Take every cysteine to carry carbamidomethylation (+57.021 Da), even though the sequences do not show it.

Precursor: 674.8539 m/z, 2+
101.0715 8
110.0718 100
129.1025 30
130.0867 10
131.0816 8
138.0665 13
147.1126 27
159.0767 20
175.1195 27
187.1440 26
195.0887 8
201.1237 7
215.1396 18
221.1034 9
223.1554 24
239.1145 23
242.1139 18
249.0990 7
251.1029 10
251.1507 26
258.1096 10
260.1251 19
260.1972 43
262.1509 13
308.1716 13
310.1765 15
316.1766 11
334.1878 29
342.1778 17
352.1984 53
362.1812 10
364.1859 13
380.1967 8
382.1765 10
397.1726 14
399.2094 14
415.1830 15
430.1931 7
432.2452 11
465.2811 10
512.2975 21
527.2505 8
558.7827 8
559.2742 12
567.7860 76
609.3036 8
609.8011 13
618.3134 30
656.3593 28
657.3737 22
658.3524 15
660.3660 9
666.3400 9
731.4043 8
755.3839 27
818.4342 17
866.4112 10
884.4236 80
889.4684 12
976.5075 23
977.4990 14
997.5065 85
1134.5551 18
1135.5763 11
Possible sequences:
- ITHLENELHSR, probability 0.99
Modified residues: none | Elemental formula: C57H93N19O19 | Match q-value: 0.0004 | Measured neutral mass: 1347.693 Da
Peak labels:
110.0718 → Imm-H
175.1195 → y1
187.1440 → a2
215.1396 → b2
221.1034 → int(TH-H2O)
223.1554 → int(HL-CO)
239.1145 → int(TH)
251.1507 → int(HL)
262.1509 → y2
334.1878 → b3-H2O
352.1984 → b3
399.2094 → y3
465.2811 → b4
512.2975 → y4
558.7827 → y9-H2O(2+)
559.2742 → y9-NH3(2+)
567.7860 → y9(2+)
609.3036 → y10-H2O(2+)
609.8011 → y10-NH3(2+)
618.3134 → y10(2+)
666.3400 → precursor-NH3(2+)
755.3839 → y6
866.4112 → y7-H2O
884.4236 → y7
997.5065 → y8
1134.5551 → y9

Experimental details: Digestion: trypsin. Fragmentation | HCD.